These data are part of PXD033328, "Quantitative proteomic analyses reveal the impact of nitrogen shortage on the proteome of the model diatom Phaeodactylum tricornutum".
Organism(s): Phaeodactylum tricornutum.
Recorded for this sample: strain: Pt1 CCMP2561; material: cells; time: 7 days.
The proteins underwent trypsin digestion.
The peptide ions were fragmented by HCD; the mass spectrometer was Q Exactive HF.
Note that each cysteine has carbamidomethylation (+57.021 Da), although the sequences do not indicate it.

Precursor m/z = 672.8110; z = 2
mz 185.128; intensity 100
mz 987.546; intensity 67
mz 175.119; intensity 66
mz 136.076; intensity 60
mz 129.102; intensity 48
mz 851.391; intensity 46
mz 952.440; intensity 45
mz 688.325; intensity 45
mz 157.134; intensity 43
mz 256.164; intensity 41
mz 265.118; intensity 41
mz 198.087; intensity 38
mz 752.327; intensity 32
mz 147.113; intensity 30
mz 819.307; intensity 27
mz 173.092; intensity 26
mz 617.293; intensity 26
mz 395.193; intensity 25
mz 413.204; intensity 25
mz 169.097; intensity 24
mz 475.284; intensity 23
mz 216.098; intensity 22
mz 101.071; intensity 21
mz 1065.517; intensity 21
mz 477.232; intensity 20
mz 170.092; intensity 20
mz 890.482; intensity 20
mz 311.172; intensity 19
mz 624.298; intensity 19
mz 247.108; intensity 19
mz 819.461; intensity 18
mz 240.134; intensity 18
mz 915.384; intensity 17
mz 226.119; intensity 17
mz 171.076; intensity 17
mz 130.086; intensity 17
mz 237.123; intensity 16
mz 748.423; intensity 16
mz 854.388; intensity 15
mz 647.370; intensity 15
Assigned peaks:
mz,ion
175.119,y1
752.327,y6
915.384,y7
216.098,b2
617.293,y5-CH4SO
688.325,y6-CH4SO
851.391,y7-CH4SO
952.440,y8-CH4SO
1065.517,y9-CH4SO
198.087,b2-H2O
311.172,b3-H2O
413.204,b4-NH3
101.071,a1
136.076,imm(Y)
Proposed peptide: QSLTYATEM(ox)ER, high
Chemical formula: C55H89N15O22S; Theoretical neutral mass: 1343.6027 Da; Precursor error: +3.5 ppm; Share of listed intensity explained: 39%; Backbone bonds with an ion: 4 of 10; Protein: Regulatory proteasome non-atpase subunit 12 (RPN12, B7FZY2); Position in protein: 236-246; Measured neutral mass: 1343.607 Da; Order not fixed by the main ion series: Q1-S2, L3-T4, A6-E10